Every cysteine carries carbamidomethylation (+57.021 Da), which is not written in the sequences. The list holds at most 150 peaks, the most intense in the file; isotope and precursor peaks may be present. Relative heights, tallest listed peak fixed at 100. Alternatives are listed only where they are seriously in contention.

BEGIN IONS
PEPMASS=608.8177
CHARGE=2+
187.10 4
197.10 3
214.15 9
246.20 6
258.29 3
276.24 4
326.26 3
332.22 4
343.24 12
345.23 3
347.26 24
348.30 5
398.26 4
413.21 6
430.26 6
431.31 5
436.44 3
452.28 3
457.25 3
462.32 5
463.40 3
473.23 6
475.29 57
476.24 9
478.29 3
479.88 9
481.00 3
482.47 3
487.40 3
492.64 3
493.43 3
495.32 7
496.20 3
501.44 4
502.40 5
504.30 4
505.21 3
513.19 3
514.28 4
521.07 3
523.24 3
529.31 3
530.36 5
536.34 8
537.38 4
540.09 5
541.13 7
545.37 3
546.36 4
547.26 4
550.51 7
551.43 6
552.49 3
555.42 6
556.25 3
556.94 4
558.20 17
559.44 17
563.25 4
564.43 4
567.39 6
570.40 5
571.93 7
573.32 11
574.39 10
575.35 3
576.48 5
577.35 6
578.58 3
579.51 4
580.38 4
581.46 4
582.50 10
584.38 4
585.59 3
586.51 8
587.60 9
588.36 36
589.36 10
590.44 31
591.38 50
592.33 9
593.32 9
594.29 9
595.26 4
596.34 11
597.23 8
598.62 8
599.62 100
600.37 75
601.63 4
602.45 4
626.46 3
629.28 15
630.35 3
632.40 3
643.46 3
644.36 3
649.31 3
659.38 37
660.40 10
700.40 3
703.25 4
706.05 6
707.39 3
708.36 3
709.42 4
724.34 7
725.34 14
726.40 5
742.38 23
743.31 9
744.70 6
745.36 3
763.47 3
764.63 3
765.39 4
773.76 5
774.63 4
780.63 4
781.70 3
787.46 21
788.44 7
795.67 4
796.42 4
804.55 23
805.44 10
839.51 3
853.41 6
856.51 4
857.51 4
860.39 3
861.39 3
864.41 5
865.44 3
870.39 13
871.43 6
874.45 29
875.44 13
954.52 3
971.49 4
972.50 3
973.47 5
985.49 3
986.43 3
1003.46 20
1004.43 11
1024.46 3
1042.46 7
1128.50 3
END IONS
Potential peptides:
  VNESQAIQTAR (confident)
Molecular formula: C49H85N17O19
Mass error: +0.1 ppm
Intensity explained: 46%
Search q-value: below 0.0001
Residues whose order the peaks leave open: none
Peak identities:
  197.10 b2-17
  214.15 b2
  246.20 y2
  343.24 b3
  347.26 y3
  413.21 b4-17
  430.26 b4
  457.25 y4-18
  475.29 y4
  476.24 y4 iso1
  558.20 b5
  559.44 y10^2+
  588.36 y5
  589.36 y5 iso1
  599.62 precursor-18^2+
  629.28 b6
  630.35 b6 iso1
  659.38 y6
  660.40 y6 iso1
  724.34 b7-18
  725.34 b7-17
  726.40 b7-17 iso1
  742.38 b7
  743.31 b7 iso1
  787.46 y7
  788.44 y7 iso1
  853.41 b8-17
  856.51 y8-18
  870.39 b8
  871.43 b8 iso1
  874.45 y8
  875.44 y8 iso1
  971.49 b9
  972.50 b9 iso1
  985.49 y9-18
  1003.46 y9
  1004.43 y9 iso1
  1042.46 b10

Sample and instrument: Species: Magallana gigas. Sample conditions: material: gill mitochondria; extract: phosphoprotein-enriched mitochondrial proteins. Digestion of the proteins employed trypsin. Fragment m/z values are accurate only to about 0.5.